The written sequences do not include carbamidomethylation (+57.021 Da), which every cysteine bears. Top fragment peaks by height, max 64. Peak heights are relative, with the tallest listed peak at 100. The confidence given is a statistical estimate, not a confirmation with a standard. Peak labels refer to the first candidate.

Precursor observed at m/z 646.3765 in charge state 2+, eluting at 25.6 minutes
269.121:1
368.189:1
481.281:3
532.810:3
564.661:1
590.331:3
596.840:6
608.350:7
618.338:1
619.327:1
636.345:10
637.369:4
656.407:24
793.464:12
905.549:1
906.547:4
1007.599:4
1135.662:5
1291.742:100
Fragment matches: 656.407 (y6), 793.464 (y7 +H), 906.547 (y8 +L), 1007.599 (y9 +T), 532.810 (y10++ +G), 1135.662 (y11 +A), 596.840 (y12++ +G), 636.345 (b7), 368.189 (b5-H2O), 481.281 (b6-H2O), 618.338 (b7-H2O), 608.350 (a7), 637.369 (prec-H2O++), 1291.742 (prec)
Rank 1: VGAGTLHPATVLR
Probability correct: 0.99
Molecular formula: C57H98N18O16
Monoisotopic mass: 1290.7408 Da
Error: -1.8 ppm
Cleavages seen: 7 of 12
Source protein: Glycine--tRNA ligase alpha subunit (glyQ, B8H516)
Position in protein: 35-47
Protein's organism: Caulobacter vibrioides
Observed mass: 1290.738 Da

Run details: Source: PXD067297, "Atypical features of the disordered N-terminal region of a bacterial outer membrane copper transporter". The sample comes from Caulobacter vibrioides NA1000. Conditions of this sample: strain: NA1000; medium: PYE. Peptides were generated by digestion with trypsin. Mass spectrometer used: timsTOF Pro.